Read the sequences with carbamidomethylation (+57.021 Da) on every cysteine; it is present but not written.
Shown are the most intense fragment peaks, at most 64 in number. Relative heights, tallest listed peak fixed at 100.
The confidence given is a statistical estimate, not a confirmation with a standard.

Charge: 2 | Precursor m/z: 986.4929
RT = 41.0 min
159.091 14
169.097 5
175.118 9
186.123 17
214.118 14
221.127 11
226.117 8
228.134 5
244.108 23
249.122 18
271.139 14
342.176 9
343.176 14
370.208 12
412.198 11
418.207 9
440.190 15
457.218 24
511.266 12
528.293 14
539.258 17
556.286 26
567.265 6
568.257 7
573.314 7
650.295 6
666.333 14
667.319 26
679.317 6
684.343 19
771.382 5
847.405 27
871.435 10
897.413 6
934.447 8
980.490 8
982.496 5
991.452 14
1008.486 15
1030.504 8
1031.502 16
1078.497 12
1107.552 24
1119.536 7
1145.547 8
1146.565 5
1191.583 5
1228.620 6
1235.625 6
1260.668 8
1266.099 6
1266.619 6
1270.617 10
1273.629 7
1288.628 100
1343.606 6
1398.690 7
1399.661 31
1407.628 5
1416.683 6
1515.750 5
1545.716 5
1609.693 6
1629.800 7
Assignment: WGVNVQPLSGSPANFHVY (confidence 99%)
PTMs: none; Formula: C92H130N24O25; Theoretical neutral mass: 1970.9639 Da; Mass error: +3.7 ppm; Intensity explained: 71%; Cleavages seen: 12 of 17; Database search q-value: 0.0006
Matched peaks: 1288.628 = y12; 1399.661 = y13-NH3; 847.405 = y7; 667.319 = b6-NH3; 556.286 = b5; 457.218 = b4; 1107.552 = b11-H2O; 244.108 = b2; 684.343 = b6; 186.123 = int VN-CO; 539.258 = b5-NH3; 440.190 = b4-NH3; 214.118 = int VN; 666.333 = b6-H2O; 991.452 = y9; 271.139 = int GVN; 159.091 = imm. W; 343.176 = b3; 528.293 = a5; 1078.497 = y10; 370.208 = int GVNV; 1270.617 = y12-H2O; 418.207 = y3; 342.176 = int NVQ; 934.447 = y8; 226.117 = int QP; 1398.690 = y13-H2O; 1629.800 = y15; 567.265 = int PANFH; 679.317 = y5; 1416.683 = y13; 169.097 = int PA; 228.134 = int VQ; 1191.583 = y11; 1515.750 = y14

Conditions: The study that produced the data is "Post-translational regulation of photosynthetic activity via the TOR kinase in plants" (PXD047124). In terms of species, the sample is from Nicotiana benthamiana. Agroinfiltrated leaves; biotin-labelled proteins enriched on streptavidin beads, or GFP-fusions immunoprecipitated with anti-GFP nanobody beads; on-bead or S-trap trypsin digestion; C18 nanoLC, Q Exactive Plus positive mode, top-10 DDA. Sample conditions: material: leaf; treatment: biotin labelling; time: 30 min; extract: streptavidin enrichment of biotinylated proteins. The digestion used trypsin. Fragmentation used: HCD.